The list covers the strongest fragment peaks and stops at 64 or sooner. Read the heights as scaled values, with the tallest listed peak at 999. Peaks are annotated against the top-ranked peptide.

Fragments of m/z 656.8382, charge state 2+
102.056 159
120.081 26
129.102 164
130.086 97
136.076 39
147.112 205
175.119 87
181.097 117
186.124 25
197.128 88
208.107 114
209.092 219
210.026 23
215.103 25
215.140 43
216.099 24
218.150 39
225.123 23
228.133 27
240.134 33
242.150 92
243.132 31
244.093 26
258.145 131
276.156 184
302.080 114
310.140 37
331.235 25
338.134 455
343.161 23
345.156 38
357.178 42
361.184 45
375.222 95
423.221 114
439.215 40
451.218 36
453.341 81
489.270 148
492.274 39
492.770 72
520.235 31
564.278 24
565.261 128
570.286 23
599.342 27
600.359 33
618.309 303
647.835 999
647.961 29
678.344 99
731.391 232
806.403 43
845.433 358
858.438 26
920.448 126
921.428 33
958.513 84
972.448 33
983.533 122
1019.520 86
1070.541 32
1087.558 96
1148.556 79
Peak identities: 147.112 -> y_1 +K, 276.156 -> y_2 +E, 375.222 -> y_3 +V, 489.270 -> y_4 +N, 618.309 -> y_5 +E, 731.391 -> y_6 +I, 845.433 -> y_7 +N, 423.221 -> y_7²⁺, 958.513 -> y_8 +L, 1087.558 -> y_9 +E, 129.102 -> y_1-H2O, 130.086 -> y_1-NH3, 258.145 -> y_2-H2O, 1070.541 -> y_9-NH3, 208.107 -> b_2-H2O, 209.092 -> b_2-NH3, 338.134 -> b_3-NH3, 451.218 -> b_4-NH3, 564.278 -> b_5-H2O, 565.261 -> b_5-NH3, 678.344 -> b_6-NH3, 806.403 -> b_7-H2O, 920.448 -> b_8-H2O, 921.428 -> b_8-NH3, 1019.520 -> b_9-H2O, 1148.556 -> b_10-H2O, 647.835 -> precursor-H2O²⁺, 215.140 -> internal EL-CO, 216.099 -> internal EN-CO, 225.123 -> internal EL-H2O, 228.133 -> internal LN, 243.132 -> internal EL, 244.093 -> internal EN, 343.161 -> internal ENV, 357.178 -> internal ELN, 102.056 -> imm(E)
Sequence: QPELNIENVEK
Certainty: very strong
Modifications: none
Precursor mass error: -4.0 ppm
Bond coverage: 9 of 10
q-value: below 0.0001
Protein's organism: Liquorilactobacillus hordei

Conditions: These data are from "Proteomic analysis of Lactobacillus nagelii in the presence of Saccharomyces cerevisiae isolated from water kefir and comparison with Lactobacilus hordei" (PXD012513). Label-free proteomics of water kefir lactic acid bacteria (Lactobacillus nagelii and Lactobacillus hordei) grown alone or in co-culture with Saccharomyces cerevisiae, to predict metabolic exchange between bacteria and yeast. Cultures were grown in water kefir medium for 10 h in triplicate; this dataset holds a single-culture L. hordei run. Recorded for this sample: organism: Liquorilactobacillus hordei; strain: TMW 1.1822; material: whole culture cells; treatment: none (single culture); time: 10 hour; medium: water kefir medium. enzyme=trypsin. Spectra were acquired by HCD fragmentation; the instrument was Q Exactive HF.